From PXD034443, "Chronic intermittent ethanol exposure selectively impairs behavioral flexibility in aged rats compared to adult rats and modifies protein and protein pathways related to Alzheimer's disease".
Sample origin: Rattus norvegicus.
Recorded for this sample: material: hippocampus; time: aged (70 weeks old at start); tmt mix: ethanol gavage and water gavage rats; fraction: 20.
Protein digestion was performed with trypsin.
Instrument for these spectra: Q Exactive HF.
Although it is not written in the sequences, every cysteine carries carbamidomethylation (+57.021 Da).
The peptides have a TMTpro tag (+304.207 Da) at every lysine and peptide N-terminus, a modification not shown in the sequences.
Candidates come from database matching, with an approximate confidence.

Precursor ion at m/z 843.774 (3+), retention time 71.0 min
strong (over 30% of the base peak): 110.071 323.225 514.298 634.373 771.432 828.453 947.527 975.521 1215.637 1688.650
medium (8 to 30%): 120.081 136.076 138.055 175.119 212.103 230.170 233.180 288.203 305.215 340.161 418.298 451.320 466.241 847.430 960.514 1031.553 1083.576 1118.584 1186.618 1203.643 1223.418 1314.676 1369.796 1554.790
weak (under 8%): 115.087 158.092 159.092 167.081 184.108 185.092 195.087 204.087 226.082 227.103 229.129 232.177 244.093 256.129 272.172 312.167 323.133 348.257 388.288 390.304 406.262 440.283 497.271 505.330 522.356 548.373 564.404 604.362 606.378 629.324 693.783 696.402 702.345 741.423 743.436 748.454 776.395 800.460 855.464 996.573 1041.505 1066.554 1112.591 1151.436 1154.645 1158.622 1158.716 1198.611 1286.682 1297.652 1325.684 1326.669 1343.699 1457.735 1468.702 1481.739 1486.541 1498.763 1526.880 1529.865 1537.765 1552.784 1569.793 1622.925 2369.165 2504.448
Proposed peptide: TVEHGFPNQPSALAFDPELR [near certain]
Elemental formula: C108[13C]7H174N28[15N]2O34 | Calculated monoisotopic mass: 2528.2984 Da | Intensity explained: 68% | Cleavages seen: 18 of 19 | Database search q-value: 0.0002 | Protein: Lethal(2) giant larvae protein homolog 1 (Llgl1, Q8K4K5) | Residues: 28-47 | Residues the ladder does not order: P17-E18
Matched peaks: 514.30 y4; 828.45 b5; 1215.64 y11; 975.52 b6; 947.53 a6; 771.43 b4; 634.37 b3; 110.07 imm H; 1314.68 b9; 175.12 y1; 847.43 y7; 1554.79 y14; 288.20 y2; 1186.62 b8; 212.10 internal-PN; 340.16 internal-PNQ; 305.22 tag ion; 1118.58 y10; 960.51 y8; 120.08 imm F; 1031.55 y9; 505.33 b2; 1286.68 a9; 1326.67 y12-NH3; 743.44 a4; 406.26 b1; 776.40 y6; 1552.78 b12-NH3; 497.27 y4-NH3; 1457.74 y13; 1537.77 y14-NH3; 1343.70 y12; 1569.79 b12; 167.08 internal-PS-H2O; 227.10 internal-PE; 1198.61 y11-NH3; 1325.68 y12-H2O; 1481.74 b11-NH3; 256.13 internal-PSA; 606.38 a3; 800.46 a5; 629.32 y5; 185.09 internal-PS; 195.09 internal-HG; 158.09 y1-NH3; 1297.65 b9-NH3; 184.11 internal-PN-CO; 1158.62 a8; 1498.76 b11